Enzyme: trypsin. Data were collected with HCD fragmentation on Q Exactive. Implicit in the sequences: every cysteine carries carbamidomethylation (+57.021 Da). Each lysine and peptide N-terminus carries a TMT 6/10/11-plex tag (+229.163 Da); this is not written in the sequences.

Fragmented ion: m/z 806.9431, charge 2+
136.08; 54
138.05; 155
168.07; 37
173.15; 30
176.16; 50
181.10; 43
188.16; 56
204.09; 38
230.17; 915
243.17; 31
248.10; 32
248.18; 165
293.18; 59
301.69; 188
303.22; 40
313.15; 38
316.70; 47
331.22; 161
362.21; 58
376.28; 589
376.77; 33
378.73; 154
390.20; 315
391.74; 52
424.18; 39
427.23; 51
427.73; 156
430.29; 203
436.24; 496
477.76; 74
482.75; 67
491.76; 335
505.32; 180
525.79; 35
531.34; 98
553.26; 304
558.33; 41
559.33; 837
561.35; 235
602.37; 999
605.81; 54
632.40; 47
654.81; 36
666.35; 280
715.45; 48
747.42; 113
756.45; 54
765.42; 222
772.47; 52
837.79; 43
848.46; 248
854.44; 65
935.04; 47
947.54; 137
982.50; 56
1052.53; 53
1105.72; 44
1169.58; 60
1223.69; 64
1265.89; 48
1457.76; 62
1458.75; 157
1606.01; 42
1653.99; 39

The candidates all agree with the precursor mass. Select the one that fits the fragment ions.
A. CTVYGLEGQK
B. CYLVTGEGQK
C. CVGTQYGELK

Answer: B

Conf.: 0.99
Fragment matches:
ion	m/z
y1	376.28
y3	561.35
y5	747.42
y6	848.46
y7	947.54
y9	1223.69
b1	390.20
b2	553.26
b3	666.35
b4	765.42
b7	1052.53
a1	362.21
imm. Y	136.08
intact tag	230.17